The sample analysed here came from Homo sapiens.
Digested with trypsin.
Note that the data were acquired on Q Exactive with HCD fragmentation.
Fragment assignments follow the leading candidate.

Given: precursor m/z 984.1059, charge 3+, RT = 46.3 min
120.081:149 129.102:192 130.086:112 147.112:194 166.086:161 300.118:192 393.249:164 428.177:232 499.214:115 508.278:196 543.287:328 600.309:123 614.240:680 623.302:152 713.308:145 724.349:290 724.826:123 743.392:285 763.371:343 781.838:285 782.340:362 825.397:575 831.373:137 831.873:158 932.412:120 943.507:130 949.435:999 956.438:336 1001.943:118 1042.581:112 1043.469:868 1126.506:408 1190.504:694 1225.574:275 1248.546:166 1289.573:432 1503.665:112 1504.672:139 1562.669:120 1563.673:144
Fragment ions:
y1	147.112
y3	393.249
y4	508.278
y5	623.302
y6	724.349
y7	825.397
y8	956.438
y9	1043.469
y10	1190.504
y11	1289.573
y13	1503.665
b6	543.287
b7	600.309
b8	763.371
b10	949.435
b13	1248.546
b16	1562.669
b16++	781.838
b17++	831.373
y1-H2O	129.102
y1-NH3	130.086
y10-CH4SO	1126.506
y11-CH4SO	1225.574
b10-NH3	932.412
int PSD	300.118
int PSDQ	428.177
int PSDQA	499.214
int PSDQAD	614.240
imm F	120.081
b16++ isotope	782.340
b17++ isotope	831.873
y13 isotope	1504.672
b16 isotope	1563.673
Candidate peptides:
1. SKGGNVGYGEPSDQADVVM(+15.99)SMTTDDFVK, probability 0.99
PTMs: oxidation on M19 | Precursor error: -1.7 ppm | Share of listed intensity explained: 90% | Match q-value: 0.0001